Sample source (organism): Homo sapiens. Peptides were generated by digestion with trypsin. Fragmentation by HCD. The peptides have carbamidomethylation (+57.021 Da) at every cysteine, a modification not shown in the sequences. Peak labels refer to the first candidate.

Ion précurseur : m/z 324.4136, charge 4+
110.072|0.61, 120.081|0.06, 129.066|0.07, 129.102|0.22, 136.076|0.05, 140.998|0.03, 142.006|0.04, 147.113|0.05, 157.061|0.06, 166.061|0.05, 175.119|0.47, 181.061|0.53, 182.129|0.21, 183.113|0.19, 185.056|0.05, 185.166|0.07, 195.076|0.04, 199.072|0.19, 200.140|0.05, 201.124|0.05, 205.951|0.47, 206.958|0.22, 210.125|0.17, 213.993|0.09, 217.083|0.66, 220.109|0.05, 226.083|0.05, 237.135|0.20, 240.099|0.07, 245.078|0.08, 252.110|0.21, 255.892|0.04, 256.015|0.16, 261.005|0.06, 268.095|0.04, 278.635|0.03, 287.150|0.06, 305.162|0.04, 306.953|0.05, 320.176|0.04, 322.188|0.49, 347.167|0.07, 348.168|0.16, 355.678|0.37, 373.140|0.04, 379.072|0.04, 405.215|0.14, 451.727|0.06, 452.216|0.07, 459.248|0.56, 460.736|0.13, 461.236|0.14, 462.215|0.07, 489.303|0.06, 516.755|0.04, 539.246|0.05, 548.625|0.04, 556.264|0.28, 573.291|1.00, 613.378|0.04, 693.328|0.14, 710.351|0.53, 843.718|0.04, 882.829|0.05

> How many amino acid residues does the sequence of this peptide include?
10 residues long.

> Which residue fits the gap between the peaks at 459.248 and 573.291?
With a residue mass of 114.043, asparagine (N) matches the gap of 114.043.

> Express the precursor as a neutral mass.
With 1.00728 as the proton mass, (m/z − 1.00728) × 4 = 1293.625 Da.

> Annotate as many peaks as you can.
Imm-H = 110.072 | Imm-F = 120.081 | y1 = 175.119 | a2 = 201.124 | int. DE-CO = 217.083 | int. VH = 237.135 | int. DE = 245.078 | int. HN = 252.110 | y4-NH3^2 = 278.635 | y4^2 = 287.150 | y2-NH3 = 305.162 | y2 = 322.188 | y5-NH3^2 = 347.167 | y5^2 = 355.678 | int. DEQ = 373.140 | y6^2 = 405.215 | y3 = 459.248 | y4-NH3 = 556.264 | y4 = 573.291 | y5-NH3 = 693.328 | y5 = 710.351

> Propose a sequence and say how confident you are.
IDEQVHNHFR (0.99)